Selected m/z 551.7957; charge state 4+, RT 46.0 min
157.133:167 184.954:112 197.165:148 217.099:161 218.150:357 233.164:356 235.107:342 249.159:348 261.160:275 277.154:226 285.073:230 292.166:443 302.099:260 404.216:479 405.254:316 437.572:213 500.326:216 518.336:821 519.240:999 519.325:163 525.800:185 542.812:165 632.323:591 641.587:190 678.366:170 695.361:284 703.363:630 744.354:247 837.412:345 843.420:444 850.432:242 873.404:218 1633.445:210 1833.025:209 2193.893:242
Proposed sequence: IYKIPDGKPENVFALN[Deamidated]GEAK
Match confidence: 90%
PTMs: deamidation on N16 | Formula: C101H158N24O31 | Theoretical neutral mass: 2203.1525 Da | Error: +0.5 ppm | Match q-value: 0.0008 | Source protein: Inorganic pyrophosphatase (LOC103505878, A0A1S3CV85) | Residues: 225-244 | Protein's organism: Diaphorina citri | Precursor neutral mass: 2203.154 Da
Peak identities:
157.133 167 ?
184.954 112 ?
197.165 148 ?
217.099 161 ?
218.150 357 y2
233.164 356 ?
235.107 342 ?
249.159 348 a2
261.160 275 ?
277.154 226 b2
285.073 230 ?
292.166 443 int. YK
302.099 260 int. N[Deamidated]GE
404.216 479 y4
405.254 316 b3
437.572 213 ?
500.326 216 b4-H2O
518.336 821 b4
519.240 999 y5
519.325 163 ?
525.800 185 ?
542.812 165 ?
632.323 591 y6
641.587 190 ?
678.366 170 ?
695.361 284 ?
703.363 630 y7
744.354 247 ?
837.412 345 ?
843.420 444 ?
850.432 242 y8
873.404 218 ?
1633.445 210 ?
1833.025 209 ?
2193.893 242 ?

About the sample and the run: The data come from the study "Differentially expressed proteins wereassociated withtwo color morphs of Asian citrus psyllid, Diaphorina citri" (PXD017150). This sample is of Diaphorina citri origin. Digest: trypsin. Measured on Q Exactive.